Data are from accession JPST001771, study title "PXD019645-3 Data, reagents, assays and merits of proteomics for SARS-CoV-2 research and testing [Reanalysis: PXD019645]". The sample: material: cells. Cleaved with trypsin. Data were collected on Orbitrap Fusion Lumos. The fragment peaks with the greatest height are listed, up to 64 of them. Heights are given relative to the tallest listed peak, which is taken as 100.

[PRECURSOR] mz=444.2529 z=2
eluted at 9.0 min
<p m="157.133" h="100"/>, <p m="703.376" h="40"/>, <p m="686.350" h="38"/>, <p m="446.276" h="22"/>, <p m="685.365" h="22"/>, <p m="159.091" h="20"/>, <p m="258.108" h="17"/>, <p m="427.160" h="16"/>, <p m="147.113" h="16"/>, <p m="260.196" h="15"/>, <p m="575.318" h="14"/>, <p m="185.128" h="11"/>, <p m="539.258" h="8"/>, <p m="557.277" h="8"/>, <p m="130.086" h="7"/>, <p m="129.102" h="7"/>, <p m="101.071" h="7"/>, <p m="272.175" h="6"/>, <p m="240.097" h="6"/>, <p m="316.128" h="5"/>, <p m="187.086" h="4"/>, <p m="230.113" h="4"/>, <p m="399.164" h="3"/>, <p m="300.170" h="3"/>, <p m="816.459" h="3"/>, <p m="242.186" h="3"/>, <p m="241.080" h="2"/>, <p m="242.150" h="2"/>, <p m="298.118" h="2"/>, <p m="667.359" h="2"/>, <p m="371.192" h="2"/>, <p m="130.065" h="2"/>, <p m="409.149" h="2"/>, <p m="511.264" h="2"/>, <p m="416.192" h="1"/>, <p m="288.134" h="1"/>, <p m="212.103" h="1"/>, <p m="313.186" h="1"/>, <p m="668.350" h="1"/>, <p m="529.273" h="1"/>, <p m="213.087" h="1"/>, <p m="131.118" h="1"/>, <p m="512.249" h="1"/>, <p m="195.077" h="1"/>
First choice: AIQEWLK [99%]
Molecular formula: C42H66N10O11
Backbone bonds with an ion: 6 of 6
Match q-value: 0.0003
Precursor neutral mass: 886.491 Da
Order taken from the database: none
Ions assigned: a2 = 157.133, y5 = 703.376, y5-NH3 = 686.350, y3 = 446.276, y5-H2O = 685.365, W immonium = 159.091, internal QE = 258.108, y1 = 147.113, y2 = 260.196, y4 = 575.318, b2 = 185.128, y1-NH3 = 130.086, y1-H2O = 129.102, Q immonium = 101.071, internal WL-CO = 272.175, internal QE-H2O = 240.097, internal EW = 316.128, internal QE-CO = 230.113, internal WL = 300.170, y6 = 816.459, y2-H2O = 242.186, internal IQ = 242.150, internal EW-H2O = 298.118, internal IQE = 371.192, internal EW-CO = 288.134, b3 = 313.186